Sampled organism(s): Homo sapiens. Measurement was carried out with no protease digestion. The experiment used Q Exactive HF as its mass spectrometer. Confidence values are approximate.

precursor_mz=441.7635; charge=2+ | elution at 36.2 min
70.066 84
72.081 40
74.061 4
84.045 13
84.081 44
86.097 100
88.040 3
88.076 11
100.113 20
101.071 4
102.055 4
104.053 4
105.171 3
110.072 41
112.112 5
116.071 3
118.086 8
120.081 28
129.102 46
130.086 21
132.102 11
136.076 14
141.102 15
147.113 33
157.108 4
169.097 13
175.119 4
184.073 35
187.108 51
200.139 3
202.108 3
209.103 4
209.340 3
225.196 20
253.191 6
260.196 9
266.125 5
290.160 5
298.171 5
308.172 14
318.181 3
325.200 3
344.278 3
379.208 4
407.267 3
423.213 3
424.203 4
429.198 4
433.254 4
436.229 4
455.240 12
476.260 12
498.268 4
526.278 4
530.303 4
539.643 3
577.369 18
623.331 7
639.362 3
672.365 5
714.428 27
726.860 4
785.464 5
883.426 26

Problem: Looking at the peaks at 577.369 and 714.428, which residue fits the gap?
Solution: Observed difference: 137.059. Matching residue: histidine (H). Residue mass: 137.059.

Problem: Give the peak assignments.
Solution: 86.097 is imm L/I; 70.066 is imm P; 129.102 is y1-H2O; 84.081 is imm K-NH3; 110.072 is imm H; 147.113 is y1; 120.081 is imm F; 714.428 is y6; 130.086 is y1-NH3; 577.369 is y5; 141.102 is a2; 308.172 is internal HGL; 169.097 is b2; 455.240 is internal HGLF; 476.260 is b5; 260.196 is y2; 623.331 is b6; 266.125 is internal AHG; 785.464 is y7; 209.103 is internal AH; 379.208 is internal AHGL; 318.181 is internal GLF; 407.267 is y3

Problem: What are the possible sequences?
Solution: PAHGLFLK
How sure: almost certain, 99%

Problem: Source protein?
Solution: tRNA pseudouridine synthase-like 1 (PUSL1, Q8N0Z8), residues 273 to 280.